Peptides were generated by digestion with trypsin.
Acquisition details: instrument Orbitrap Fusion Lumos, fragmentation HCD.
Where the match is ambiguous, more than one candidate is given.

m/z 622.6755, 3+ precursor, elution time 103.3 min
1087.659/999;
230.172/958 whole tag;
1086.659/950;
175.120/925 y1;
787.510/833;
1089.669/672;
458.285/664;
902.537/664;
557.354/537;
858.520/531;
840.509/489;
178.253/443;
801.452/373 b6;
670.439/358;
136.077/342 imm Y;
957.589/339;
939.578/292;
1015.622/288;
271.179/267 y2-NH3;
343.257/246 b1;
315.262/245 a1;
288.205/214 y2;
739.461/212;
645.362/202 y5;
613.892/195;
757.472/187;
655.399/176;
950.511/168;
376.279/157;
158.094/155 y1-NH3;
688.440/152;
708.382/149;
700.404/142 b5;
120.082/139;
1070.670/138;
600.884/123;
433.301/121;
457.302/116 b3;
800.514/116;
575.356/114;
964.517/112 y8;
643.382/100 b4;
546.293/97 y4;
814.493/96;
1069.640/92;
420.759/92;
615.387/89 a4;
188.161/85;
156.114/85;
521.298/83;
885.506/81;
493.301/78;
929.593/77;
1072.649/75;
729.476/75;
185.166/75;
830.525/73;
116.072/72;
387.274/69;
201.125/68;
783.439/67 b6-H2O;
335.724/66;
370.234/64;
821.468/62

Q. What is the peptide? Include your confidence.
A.
- (tmt)-LGGWGTTYGVVEEIR (confidence 99%)
Likely also present: (tmt)-IDVISTVIR, charge 2, m/z 622.90; its peaks: 387.27 y3 | 458.29 b2 | 557.35 b3 | 575.36 y5 | 670.44 b4 | 688.44 y6 | 757.47 b5 | 787.51 y7 | 858.52 b6 | 902.54 y8 | 957.59 b7 | 1070.67 b8